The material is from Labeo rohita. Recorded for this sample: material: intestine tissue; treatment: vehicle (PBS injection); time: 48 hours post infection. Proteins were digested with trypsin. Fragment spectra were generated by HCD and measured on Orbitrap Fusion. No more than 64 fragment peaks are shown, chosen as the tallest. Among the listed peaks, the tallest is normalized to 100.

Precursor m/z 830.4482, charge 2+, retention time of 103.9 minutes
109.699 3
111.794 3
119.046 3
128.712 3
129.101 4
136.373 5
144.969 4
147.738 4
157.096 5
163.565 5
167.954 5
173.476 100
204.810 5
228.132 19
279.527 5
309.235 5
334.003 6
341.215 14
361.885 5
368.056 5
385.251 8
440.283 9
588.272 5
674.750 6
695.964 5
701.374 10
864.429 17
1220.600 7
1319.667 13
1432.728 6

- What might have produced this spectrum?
  (carb)-LAIVDQLYGMQPLR
Match probability: 90%

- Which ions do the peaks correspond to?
  129.101 -> a1, 157.096 -> b1, 228.132 -> b2, 341.215 -> b3, 385.251 -> y3, 440.283 -> b4, 701.374 -> y6, 864.429 -> y7, 1220.600 -> y10, 1319.667 -> y11